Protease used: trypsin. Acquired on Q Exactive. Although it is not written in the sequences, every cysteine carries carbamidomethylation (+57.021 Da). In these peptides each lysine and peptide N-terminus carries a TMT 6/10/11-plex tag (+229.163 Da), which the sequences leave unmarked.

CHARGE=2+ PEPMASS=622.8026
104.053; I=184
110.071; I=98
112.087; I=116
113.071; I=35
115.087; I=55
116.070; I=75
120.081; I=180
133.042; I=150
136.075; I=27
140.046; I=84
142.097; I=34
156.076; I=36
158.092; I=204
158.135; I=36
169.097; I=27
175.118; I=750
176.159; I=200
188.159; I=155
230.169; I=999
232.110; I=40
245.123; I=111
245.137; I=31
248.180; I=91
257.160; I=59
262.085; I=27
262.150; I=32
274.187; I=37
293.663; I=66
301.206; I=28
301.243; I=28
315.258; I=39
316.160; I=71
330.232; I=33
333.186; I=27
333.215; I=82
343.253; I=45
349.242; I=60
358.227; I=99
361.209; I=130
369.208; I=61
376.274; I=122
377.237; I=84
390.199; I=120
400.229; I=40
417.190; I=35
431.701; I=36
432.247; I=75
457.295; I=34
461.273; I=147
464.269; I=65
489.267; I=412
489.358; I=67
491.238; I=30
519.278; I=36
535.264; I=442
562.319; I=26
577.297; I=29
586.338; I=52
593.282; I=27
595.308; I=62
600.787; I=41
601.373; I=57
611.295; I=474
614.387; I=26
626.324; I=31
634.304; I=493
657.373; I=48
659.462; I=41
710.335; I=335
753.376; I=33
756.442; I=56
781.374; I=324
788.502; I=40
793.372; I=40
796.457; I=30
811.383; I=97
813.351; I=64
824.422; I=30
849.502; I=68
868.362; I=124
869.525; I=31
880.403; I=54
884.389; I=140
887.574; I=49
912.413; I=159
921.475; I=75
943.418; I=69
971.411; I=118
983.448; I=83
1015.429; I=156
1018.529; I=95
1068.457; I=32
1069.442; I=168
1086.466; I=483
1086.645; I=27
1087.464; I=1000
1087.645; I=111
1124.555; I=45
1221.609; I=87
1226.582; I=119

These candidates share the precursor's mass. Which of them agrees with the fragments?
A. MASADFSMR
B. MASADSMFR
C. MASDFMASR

C, namely MASDFMASR. Totals of matched b and y ions: 6 for A, 6 for B and 13 for C.

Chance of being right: 0.99
Peaks accounted for:
175.118 y1
262.150 y2
333.186 y3
611.295 y5
813.351 y7
884.389 y8
361.209 b1
432.247 b2
519.278 b3
634.304 b4
781.374 b5
912.413 b6
983.448 b7
158.092 y1-NH3
245.123 y2-NH3
316.160 y3-NH3
593.282 y5-H2O
333.215 a1
753.376 a5
104.053 immonium M
112.087 immonium R-NH3
120.081 immonium F
230.169 whole tag